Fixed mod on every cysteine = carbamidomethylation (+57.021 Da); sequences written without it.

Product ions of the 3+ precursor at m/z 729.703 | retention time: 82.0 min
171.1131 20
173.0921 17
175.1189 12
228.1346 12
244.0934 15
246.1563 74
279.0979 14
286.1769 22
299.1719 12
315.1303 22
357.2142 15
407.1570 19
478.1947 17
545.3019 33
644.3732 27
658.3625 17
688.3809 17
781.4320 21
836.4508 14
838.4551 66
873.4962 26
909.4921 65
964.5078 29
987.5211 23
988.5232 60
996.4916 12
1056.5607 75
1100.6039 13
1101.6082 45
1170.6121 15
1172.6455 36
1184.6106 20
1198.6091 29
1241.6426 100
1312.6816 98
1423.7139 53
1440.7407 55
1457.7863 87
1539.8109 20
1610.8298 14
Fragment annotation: y1 (175.1189), y2 (246.1563), y5 (545.3019), y6 (644.3732), y7 (781.4320), y8 (838.4551), y9 (909.4921), y10 (1056.5607), y11 (1184.6106), y12 (1241.6426), y13 (1312.6816), y14 (1440.7407), y15 (1539.8109), y16 (1610.8298), b2 (171.1131), y14-NH3 (1423.7139), int. VQ (228.1346), int. DQ (244.0934), int. YD (279.0979), int. QAV (299.1719), int. DQA (315.1303), int. YDQ (407.1570), int. YDQA (478.1947)
Match: AVYDQAVQAGQFAGHVALDAR [0.99]
Modifications: none; Monoisotopic mass: 2186.0869 Da; Cleavages seen: 15 of 20; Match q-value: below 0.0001; Measured neutral mass: 2186.087 Da; Stretches of unproven order: A1-V2, Y3-Q5, A17-D19
Likely interfering peptide: TALAIDTIINQQR (2+, m/z 728.91): b2 (173.0921), b3 (286.1769), b4 (357.2142), y5 (658.3625), y8 (987.5211), y9 (1100.6039)

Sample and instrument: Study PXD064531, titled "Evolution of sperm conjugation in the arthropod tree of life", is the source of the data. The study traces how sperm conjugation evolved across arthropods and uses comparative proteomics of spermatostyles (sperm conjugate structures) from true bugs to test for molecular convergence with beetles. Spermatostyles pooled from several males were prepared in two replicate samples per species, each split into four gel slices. Recorded for this sample: organism: Cuerna striata; material: spermatostyles (pooled from several males); extract: SDS-PAGE gel slice, in-gel tryptic digest; fraction: gel slice 3. The enzyme used for digestion was trypsin. Mass spectrometer: Orbitrap Fusion Lumos.